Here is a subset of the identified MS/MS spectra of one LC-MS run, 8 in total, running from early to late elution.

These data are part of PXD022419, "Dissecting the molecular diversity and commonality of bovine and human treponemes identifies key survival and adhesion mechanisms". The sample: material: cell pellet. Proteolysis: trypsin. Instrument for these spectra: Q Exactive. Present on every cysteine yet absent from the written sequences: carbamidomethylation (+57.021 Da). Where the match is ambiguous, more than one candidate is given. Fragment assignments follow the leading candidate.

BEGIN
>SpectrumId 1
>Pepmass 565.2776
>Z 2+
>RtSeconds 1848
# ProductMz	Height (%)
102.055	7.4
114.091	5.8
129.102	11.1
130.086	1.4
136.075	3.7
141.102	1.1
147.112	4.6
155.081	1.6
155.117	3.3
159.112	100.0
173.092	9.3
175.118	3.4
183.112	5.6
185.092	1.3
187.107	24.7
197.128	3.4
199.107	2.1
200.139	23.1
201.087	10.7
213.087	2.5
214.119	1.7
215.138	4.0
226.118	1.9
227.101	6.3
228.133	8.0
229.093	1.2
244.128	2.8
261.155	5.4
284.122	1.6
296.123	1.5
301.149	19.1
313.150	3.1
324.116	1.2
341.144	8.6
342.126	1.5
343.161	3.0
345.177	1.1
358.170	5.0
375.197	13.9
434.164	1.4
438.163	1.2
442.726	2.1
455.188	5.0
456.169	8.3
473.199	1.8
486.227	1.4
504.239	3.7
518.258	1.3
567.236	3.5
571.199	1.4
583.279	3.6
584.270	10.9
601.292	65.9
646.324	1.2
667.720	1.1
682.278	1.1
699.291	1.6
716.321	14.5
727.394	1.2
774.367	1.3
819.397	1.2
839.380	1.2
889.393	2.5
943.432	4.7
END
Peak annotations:
147.112: y1+ +K
261.155: y2+ +N
375.197: y3+ +N
504.239: y4+ +E
601.292: y5+ +P
716.321: y6+ +D
187.107: b2+ +SV
301.149: b3+ +N
129.102: y1-H2O+
130.086: y1-NH3+
244.128: y2-NH3+
358.170: y3-NH3+
486.227: y4-H2O+
583.279: y5-H2O+
584.270: y5-NH3+
699.291: y6-NH3+
284.122: b3-NH3+
159.112: a2+
185.092: internal DP-CO
199.107: internal PE-CO
200.139: internal NI-CO
213.087: internal DP
214.119: internal VN
227.101: internal PE
228.133: internal NI
229.093: internal NN
324.116: internal DPE-H2O
341.144: internal PEN
342.126: internal DPE
343.161: internal NID
455.188: internal PENN
456.169: internal DPEN
102.055: immonium E
Possible peptides:
1. SVNIDPENNK, confident, 99%
Elemental formula: C46H76N14O19 | Error: -0.4 ppm | Share of listed intensity explained: 81% | Cleavages seen: 8 of 9 | Measured neutral mass: 1128.541 Da

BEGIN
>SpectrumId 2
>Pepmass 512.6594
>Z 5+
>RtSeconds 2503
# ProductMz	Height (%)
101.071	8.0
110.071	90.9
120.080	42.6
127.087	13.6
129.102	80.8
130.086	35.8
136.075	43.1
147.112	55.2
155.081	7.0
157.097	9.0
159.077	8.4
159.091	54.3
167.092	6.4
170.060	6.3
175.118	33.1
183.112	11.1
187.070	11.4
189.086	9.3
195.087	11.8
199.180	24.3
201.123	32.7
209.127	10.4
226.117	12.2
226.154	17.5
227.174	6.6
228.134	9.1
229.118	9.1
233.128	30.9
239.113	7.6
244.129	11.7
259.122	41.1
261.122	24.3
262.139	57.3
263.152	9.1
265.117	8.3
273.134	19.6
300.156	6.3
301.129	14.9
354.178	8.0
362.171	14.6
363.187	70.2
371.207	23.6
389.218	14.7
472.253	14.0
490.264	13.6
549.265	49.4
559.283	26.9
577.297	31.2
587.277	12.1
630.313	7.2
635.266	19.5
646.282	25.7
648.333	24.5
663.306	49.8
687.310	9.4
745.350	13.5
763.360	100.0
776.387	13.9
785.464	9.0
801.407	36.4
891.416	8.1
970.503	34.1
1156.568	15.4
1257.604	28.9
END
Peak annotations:
175.118: y1+ +R
587.277: y5+
970.503: y8+ +LNR
1156.568: y10+ +AD
1257.604: y11+ +T
157.097: b2+ +VG
363.187: y6-H2O++
129.102: a2+
226.154: a3+
300.156: internal IEG
110.071: immonium H
120.080: immonium F
Possible peptides:
1. VGPNTHFLIEGHTADLNRPEGER, probable, 90%
Elemental formula: C110H171N35O36 | Error: -0.8 ppm | Share of listed intensity explained: 28% | Cleavages seen: 6 of 22 | Measured neutral mass: 2558.261 Da

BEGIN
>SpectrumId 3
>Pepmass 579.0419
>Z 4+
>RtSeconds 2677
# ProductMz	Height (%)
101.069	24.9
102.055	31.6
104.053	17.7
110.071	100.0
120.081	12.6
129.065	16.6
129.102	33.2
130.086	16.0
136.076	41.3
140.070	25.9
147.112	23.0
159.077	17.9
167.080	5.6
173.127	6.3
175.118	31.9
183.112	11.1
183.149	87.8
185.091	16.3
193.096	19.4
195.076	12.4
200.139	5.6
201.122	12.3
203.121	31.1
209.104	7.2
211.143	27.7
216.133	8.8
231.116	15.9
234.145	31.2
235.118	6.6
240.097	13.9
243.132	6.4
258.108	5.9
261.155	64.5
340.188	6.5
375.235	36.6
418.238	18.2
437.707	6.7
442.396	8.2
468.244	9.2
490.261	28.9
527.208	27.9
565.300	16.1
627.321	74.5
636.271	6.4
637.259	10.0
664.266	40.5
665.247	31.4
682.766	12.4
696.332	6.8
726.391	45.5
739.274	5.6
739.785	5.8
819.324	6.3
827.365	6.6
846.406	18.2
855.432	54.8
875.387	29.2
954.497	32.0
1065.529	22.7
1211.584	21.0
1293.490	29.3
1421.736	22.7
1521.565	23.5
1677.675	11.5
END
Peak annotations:
175.118: y1+ +R
375.235: y3+ +TV
490.261: y4+ +D
627.321: y5+ +H
726.391: y6+ +V
855.432: y7+ +E
954.497: y8+ +V
1421.736: y12+
1065.529: y9-NH3+
527.208: b5-H2O+
664.266: b6-H2O+
665.247: b6-NH3+
875.387: b8-NH3+
437.707: b8-H2O++
101.069: a1+
173.127: internal TV-CO
183.112: internal TV-H2O
183.149: internal PI-CO
201.122: internal TV
209.104: internal AH
211.143: internal PI
235.118: internal HP
240.097: internal EQ-H2O
243.132: internal LE
258.108: internal EQ
340.188: internal PLE
468.244: internal PLEQ
102.055: immonium E
110.071: immonium H
Possible peptides:
1. QTDEAHPIPLEQVEVHDTVR, probable, 90%
Elemental formula: C99H157N29O35 | Error: -0.5 ppm | Share of listed intensity explained: 58% | Cleavages seen: 8 of 19 | Measured neutral mass: 2312.138 Da

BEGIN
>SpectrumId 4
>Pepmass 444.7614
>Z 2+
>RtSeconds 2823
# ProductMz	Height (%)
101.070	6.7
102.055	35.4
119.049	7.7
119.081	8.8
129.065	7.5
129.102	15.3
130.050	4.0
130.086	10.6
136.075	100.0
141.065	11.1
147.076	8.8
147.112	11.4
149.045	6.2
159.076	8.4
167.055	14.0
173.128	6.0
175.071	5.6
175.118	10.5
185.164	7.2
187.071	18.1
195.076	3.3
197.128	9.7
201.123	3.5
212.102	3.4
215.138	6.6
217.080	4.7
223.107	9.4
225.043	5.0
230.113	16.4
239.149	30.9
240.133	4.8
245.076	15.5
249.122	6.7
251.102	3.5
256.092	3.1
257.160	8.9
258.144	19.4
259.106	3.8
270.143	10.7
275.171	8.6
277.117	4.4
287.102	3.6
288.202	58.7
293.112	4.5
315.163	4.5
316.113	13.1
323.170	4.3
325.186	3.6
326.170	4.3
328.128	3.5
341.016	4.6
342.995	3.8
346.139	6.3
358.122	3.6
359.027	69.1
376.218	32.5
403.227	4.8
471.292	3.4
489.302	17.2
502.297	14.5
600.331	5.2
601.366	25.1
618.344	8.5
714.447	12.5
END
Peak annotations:
175.118: y1+ +R
288.202: y2+ +L
403.227: y3+ +D
502.297: y4+ +V
601.366: y5+ +V
714.447: y6+ +L
175.071: b2+ +SS
270.143: b3-H2O+
147.076: a2+
Possible peptides:
1. SSLVVDLR, confident, 99%
Elemental formula: C38H69N11O13 | Error: +0.7 ppm | Share of listed intensity explained: 19% | Cleavages seen: 6 of 7 | Measured neutral mass: 887.508 Da
Another precursor seems to contribute: ADEFSYEITQK, charge 3, m/z 444.21; its peaks: y1+ 147.112, b2+ 187.071, y2+ 275.171, b3+ 316.113, y3+ 376.218, y4+ 489.302, y5+ 618.344

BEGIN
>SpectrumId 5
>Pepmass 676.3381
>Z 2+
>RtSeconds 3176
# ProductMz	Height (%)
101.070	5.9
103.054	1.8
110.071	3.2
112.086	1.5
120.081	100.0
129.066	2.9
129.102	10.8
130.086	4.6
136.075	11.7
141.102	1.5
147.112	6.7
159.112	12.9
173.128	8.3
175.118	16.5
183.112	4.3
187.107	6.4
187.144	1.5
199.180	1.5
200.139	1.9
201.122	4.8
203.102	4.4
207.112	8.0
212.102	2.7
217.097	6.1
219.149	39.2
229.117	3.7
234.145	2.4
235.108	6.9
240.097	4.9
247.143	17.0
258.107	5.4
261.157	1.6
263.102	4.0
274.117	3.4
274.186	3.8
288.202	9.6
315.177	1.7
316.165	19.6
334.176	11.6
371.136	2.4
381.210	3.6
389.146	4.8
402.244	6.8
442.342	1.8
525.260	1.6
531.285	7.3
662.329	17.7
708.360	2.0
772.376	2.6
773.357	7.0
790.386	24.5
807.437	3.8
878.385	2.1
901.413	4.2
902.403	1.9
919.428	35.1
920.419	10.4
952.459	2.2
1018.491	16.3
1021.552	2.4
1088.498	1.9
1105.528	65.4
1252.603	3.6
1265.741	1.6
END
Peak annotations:
175.118: y1+ +R
274.186: y2+ +V
402.244: y3+ +Q
531.285: y4+ +E
662.329: y5+ +M
790.386: y6+ +Q
919.428: y7+ +E
1018.491: y8+ +V
1105.528: y9+ +S
1252.603: y10+ +F
247.143: b2+ +VF
334.176: b3+ +S
772.376: y6-H2O+
773.357: y6-NH3+
901.413: y7-H2O+
902.403: y7-NH3+
1088.498: y9-NH3+
316.165: b3-H2O+
219.149: a2+
159.112: internal SV-CO
187.107: internal SV
201.122: internal VE-CO
207.112: internal FS-CO
217.097: internal FS-H2O
229.117: internal VE
235.108: internal FS
240.097: internal EQ-H2O
258.107: internal EQ
371.136: internal EQM-H2O
389.146: internal EQM
101.070: immonium Q
112.086: immonium R-NH3
120.081: immonium F
Possible peptides:
1. VFSVEQMEQVR, confident, 99%
Elemental formula: C58H94N16O19S | Error: +1.1 ppm | Share of listed intensity explained: 80% | Cleavages seen: 10 of 10 | Measured neutral mass: 1350.662 Da

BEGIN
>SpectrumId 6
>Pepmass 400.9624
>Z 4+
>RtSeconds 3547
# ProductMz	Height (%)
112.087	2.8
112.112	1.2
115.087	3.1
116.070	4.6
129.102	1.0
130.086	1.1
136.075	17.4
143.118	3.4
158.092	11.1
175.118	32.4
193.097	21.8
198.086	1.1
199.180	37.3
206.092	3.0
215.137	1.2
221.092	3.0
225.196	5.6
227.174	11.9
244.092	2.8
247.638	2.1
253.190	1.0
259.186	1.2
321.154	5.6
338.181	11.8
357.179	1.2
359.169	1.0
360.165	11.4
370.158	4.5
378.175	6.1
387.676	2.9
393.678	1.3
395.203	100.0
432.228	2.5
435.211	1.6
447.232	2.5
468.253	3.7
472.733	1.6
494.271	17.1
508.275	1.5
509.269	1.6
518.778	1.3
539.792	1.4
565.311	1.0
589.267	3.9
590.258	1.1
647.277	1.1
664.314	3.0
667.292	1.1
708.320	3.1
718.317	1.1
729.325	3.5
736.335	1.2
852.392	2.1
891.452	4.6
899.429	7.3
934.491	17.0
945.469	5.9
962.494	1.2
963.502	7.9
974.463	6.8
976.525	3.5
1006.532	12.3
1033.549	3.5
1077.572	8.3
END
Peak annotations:
175.118: y1+ +R
338.181: y2+ +Y
395.203: y3+ +G
494.271: b4+
247.638: b4++
158.092: y1-NH3+
321.154: y2-NH3+
378.175: y3-NH3+
193.097: internal GY-CO
199.180: internal IL-CO
221.092: internal GY
227.174: internal IL
112.087: immonium R-NH3
136.075: immonium Y
Possible peptides:
1. KDHILHGNYKGYR, probable, 90%
Elemental formula: C72H109N23O19 | Error: -4.1 ppm | Share of listed intensity explained: 62% | Cleavages seen: 4 of 12 | Measured neutral mass: 1599.820 Da

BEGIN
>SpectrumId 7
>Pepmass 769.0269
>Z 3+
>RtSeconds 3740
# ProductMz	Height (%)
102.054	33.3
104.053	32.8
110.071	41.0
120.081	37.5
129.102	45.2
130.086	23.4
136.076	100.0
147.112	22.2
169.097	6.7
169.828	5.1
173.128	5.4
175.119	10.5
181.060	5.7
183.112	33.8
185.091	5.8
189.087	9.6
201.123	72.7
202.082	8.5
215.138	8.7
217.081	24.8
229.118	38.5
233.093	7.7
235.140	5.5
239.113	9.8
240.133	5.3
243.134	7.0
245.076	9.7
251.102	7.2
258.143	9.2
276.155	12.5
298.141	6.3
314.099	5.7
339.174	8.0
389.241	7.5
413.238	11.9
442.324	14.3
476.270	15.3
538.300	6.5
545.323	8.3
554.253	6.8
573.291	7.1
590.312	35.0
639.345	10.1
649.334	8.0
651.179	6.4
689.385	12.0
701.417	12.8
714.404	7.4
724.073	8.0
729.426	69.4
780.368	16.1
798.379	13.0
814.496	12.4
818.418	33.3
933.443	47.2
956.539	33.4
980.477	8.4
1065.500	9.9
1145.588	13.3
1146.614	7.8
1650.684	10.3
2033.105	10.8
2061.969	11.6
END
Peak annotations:
147.112: y1+ +K
276.155: y2+ +E
389.241: y3+ +L
476.270: y4+ +S
590.312: y5+ +N
689.385: y6+ +V
818.418: y7+ +E
933.443: y8+ +D
229.118: b2+ +ID
798.379: b7+
129.102: y1-H2O+
130.086: y1-NH3+
258.143: y2-H2O+
573.291: y5-NH3+
298.141: b3-H2O+
649.334: b6-H2O+
780.368: b7-H2O+
980.477: b9-H2O+
201.123: a2+
189.087: internal SE-CO
202.082: internal NS
215.138: internal LE-CO
217.081: internal SE
233.093: internal TM
239.113: internal HT
243.134: internal LE
245.076: internal DE
102.054: immonium E
104.053: immonium M
110.071: immonium H
Possible peptides:
1. IDSIHTMLSENMDEVNSLEK, confident, 99%
Elemental formula: C95H157N25O37S2 | Error: -1.1 ppm | Share of listed intensity explained: 55% | Cleavages seen: 10 of 19 | Measured neutral mass: 2304.059 Da

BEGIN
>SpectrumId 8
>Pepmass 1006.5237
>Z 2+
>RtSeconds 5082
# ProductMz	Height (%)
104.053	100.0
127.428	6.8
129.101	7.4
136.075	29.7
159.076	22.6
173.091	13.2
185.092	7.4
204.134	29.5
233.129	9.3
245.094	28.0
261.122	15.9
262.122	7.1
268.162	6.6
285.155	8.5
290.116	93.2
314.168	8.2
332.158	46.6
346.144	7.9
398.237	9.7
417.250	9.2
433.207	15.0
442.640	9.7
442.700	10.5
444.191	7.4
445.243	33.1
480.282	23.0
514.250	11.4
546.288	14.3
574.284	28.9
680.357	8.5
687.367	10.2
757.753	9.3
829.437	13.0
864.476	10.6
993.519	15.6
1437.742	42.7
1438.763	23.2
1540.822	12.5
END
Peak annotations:
204.134: y2+ +GK
480.282: y4+ +YL
680.357: y6+ +AE
864.476: y8+ +LA
993.519: y9+ +E
1437.742: y13+
159.076: b2+ +TG
290.116: b3+ +M
129.101: y1-H2O+
262.122: a3+
173.091: internal AT
233.129: internal PY-CO
261.122: internal PY
314.168: internal AIE
332.158: internal PYA
433.207: internal ATPY
445.243: internal PYAI
574.284: internal PYAIE
687.367: internal PYAIEL
104.053: immonium M
136.075: immonium Y
Possible peptides:
1. TGMLATPYAIELAAEYLGK, probable, 90%
Elemental formula: C92H146N20O28S | Error: -0.4 ppm | Share of listed intensity explained: 74% | Cleavages seen: 8 of 18 | Measured neutral mass: 2011.033 Da